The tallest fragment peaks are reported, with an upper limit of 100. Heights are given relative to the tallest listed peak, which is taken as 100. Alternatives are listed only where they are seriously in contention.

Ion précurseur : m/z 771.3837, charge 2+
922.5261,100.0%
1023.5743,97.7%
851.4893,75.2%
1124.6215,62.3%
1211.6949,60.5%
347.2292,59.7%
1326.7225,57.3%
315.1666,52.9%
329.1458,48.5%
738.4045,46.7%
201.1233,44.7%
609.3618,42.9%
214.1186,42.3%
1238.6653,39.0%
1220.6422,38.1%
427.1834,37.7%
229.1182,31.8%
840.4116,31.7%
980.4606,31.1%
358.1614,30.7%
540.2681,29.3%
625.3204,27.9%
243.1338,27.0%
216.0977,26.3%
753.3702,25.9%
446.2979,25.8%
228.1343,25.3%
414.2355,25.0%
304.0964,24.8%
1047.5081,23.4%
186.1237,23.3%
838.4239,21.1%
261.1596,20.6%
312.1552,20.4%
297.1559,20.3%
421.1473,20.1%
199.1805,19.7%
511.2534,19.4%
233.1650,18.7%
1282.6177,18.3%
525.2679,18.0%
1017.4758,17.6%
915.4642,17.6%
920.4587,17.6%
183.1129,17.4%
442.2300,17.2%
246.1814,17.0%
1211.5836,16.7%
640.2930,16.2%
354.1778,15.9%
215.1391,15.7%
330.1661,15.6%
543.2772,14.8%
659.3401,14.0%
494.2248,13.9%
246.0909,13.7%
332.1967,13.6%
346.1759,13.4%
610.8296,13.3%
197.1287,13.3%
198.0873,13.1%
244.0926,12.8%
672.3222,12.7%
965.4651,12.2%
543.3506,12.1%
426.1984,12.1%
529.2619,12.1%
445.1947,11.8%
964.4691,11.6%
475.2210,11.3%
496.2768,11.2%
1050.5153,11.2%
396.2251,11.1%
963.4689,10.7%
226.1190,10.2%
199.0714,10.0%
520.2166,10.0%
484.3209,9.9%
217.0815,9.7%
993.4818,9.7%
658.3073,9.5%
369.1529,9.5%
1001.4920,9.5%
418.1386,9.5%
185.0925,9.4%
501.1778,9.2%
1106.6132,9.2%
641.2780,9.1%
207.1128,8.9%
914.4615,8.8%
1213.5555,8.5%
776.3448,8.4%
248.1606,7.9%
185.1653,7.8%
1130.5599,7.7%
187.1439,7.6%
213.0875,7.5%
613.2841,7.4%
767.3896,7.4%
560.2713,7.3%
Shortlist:
1. DGMNTTALEYVTVK - 90%
Mods: none | Elemental formula: C66H108N16O24S | Theoretical neutral mass: 1540.7443 Da | Intensity explained: 29% | Cleavages seen: 10 of 13 | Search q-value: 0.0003 | Order not shown by the fragments: D1-M3, V13-K14
Fragment annotation:
ion	m/z
y2	246.1814
y3	347.2292
y4	446.2979
y5	609.3618
y6	738.4045
y7	851.4893
y8	922.5261
y9	1023.5743
y10	1124.6215
y11	1238.6653
b3	304.0964
b4	418.1386
y10-H2O	1106.6132
y11-H2O²⁺	610.8296
b5-H2O	501.1778

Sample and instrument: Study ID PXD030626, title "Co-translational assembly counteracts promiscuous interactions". Sample origin: Saccharomyces cerevisiae. Sample conditions: material: affinity pull-down eluate. Digested with trypsin. Instrument for these spectra: Orbitrap Fusion Lumos. Multiply charged fragments may be listed at their singly charged m/z, since the data were charge-deconvoluted.